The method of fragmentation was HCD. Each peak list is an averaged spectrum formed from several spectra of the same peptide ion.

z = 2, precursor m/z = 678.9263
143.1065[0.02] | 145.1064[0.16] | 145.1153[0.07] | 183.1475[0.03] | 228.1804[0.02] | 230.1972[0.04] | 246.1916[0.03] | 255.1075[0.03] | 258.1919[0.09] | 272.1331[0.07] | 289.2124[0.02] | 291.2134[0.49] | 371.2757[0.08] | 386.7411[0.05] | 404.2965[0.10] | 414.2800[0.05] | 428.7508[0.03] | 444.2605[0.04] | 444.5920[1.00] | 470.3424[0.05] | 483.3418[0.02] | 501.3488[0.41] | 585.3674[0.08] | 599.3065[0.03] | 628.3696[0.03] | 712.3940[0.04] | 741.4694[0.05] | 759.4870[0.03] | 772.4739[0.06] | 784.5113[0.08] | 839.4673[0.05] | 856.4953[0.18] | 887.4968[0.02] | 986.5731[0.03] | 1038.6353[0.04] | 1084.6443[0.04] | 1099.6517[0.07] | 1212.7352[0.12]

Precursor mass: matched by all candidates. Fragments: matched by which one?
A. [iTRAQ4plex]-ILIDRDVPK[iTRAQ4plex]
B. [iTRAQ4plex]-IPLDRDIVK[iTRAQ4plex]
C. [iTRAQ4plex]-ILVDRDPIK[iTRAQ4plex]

Choice C, [iTRAQ4plex]-ILVDRDPIK[iTRAQ4plex].

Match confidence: 0.99
Fragment annotation: 145.1064 -> tag ion, 230.1972 -> a(1), 258.1919 -> b(1), 272.1331 -> int DR, 291.2134 -> y(1), 371.2757 -> b(2), 386.7411 -> y(5)++, 404.2965 -> y(2), 428.7508 -> b(6)++, 470.3424 -> b(3), 483.3418 -> y(3)-H2O, 501.3488 -> y(3), 585.3674 -> b(4), 741.4694 -> b(5), 772.4739 -> y(5), 839.4673 -> b(6)-NH3, 856.4953 -> b(6), 887.4968 -> y(6), 986.5731 -> y(7), 1099.6517 -> y(8)